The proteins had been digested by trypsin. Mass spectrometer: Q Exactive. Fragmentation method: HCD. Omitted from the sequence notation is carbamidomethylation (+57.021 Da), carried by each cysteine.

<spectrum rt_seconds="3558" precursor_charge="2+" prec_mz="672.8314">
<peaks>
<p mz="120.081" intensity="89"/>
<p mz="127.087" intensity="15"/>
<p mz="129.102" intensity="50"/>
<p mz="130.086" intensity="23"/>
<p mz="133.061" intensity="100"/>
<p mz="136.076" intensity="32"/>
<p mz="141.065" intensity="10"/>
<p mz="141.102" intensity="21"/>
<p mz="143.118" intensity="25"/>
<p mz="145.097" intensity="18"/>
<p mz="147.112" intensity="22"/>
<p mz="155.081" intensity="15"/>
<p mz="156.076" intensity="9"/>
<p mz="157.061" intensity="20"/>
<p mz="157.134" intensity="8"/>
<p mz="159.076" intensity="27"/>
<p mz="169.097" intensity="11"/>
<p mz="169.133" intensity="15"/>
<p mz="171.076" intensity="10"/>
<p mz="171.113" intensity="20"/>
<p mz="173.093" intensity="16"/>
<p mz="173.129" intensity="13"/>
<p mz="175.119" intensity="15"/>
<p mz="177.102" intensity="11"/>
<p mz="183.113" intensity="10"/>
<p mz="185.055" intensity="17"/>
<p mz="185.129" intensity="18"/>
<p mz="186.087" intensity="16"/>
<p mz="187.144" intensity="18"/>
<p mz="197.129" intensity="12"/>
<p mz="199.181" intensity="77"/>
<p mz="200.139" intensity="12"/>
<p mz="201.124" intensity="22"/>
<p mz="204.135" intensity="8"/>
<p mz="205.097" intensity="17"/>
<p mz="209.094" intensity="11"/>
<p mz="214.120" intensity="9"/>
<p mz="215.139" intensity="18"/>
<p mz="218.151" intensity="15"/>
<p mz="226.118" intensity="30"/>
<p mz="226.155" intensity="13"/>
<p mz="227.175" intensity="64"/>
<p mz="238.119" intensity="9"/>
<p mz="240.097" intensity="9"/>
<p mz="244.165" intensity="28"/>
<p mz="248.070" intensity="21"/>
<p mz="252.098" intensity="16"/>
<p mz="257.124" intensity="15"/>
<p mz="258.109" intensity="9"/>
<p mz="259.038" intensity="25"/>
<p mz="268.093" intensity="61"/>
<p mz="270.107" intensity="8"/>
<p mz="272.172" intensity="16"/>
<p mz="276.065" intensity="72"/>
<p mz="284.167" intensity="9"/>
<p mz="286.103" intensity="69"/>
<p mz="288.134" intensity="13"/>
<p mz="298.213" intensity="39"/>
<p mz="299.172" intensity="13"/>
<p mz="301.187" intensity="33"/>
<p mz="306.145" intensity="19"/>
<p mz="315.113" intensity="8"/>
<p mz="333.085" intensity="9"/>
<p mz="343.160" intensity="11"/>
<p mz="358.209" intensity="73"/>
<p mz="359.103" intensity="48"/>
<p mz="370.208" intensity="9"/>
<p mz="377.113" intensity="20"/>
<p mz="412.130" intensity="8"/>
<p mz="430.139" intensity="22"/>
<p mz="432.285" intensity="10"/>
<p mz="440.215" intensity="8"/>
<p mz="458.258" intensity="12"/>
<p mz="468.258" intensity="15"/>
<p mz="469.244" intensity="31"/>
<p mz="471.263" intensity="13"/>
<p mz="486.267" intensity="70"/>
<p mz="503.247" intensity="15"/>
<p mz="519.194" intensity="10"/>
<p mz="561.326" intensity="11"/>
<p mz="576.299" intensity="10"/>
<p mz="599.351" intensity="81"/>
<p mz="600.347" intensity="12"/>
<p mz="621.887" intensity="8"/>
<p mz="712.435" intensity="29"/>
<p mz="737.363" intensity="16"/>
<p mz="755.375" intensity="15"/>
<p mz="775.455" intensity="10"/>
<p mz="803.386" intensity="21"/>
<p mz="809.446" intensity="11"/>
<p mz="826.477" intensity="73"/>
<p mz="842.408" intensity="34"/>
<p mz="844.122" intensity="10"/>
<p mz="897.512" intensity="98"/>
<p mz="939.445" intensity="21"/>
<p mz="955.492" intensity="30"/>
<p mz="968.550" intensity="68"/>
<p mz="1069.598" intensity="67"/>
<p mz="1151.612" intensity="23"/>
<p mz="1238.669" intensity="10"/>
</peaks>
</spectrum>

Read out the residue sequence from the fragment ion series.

For precursor m/z 672.8314 and charge 2+: neutral mass 1343.648 Da.

y series from the C-terminal end, starting value H2O + H+ (19.018):
y1 147.112: +128.094 = K
y2 244.165: +97.053 = P
y3 301.187: +57.022 = G
y4 358.209: +57.022 = G
y5 486.267: +128.058 = Q
y6 599.351: +113.084 = L/I
y7 712.435: +113.084 = L/I
y8 826.477: +114.042 = N
y9 897.512: +71.035 = A
y10 968.550: +71.038 = A
y11 1069.598: +101.048 = T
The whole peptide (MH+) lies 275.06 above the last y ion, matching tentatively C(+57.02) + D, order unknown

From a start of one proton (1.007), the b ions read from the N-terminal end:
b2 276.065: +275.058 = tentatively C(+57.02) + D, order unknown
b3 377.113: +101.048 = T

Combined: [275.058]TAANLLQGGPK. These steps give only the mass of each gap. Read L as L or I.

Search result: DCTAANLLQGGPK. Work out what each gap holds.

275.058 Da is DC(+57.02), whose residues add up to 275.058.
The whole peptide comes to 1343.650 Da, against 1343.648 measured.

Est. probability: 99%
Identified fragments: 147.11 is y1, 244.17 is y2, 301.19 is y3, 358.21 is y4, 486.27 is y5, 599.35 is y6, 712.44 is y7, 826.48 is y8, 897.51 is y9, 968.55 is y10, 1069.60 is y11, 276.07 is b2, 377.11 is b3, 129.10 is y1-H2O, 130.09 is y1-NH3, 226.16 is y2-H2O, 469.24 is y5-NH3, 809.45 is y8-NH3, 359.10 is b3-H2O, 430.14 is b4-H2O, 248.07 is a2, 257.12 is int(AAN), 299.17 is int(ANL), 370.21 is int(AANL)